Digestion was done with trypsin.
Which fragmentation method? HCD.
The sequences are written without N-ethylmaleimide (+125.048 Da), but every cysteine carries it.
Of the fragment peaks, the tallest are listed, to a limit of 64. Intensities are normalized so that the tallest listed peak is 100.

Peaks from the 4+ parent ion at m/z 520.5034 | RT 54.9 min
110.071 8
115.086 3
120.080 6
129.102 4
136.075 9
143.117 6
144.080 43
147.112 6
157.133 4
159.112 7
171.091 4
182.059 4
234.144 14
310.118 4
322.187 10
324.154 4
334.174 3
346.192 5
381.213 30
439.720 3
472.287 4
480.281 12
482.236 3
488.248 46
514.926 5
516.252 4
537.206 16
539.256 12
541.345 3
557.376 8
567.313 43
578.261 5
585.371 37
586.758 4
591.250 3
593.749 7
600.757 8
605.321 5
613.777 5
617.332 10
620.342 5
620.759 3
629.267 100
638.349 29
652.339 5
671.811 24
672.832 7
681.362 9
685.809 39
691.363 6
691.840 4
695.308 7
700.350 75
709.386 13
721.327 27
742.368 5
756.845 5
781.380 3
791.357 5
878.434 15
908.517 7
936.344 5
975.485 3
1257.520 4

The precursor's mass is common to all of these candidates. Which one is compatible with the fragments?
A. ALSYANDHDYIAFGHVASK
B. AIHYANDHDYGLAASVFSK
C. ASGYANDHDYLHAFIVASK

B, i.e. AIHYANDHDYGLAASVFSK. The b and y ions that match come to 3 for A, 14 for B and 2 for C.

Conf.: 0.99
Labelled peaks:
ion	m/z
y1	147.11
y2	234.14
y3	381.21
y4	480.28
y5	567.31
y6	638.35
y7	709.39
b3	322.19
b10^2	600.76
b11	1257.52
b11^2	629.27
b12^2	685.81
b13^2	721.33
b14^2	756.85
y1-18	129.10
y6-18	620.34
y7-18^2	346.19
b11-17^2	620.76
b15-18^2	791.36
a2	157.13
int(YGL)	334.17
immonium H	110.07
immonium F	120.08
immonium Y	136.08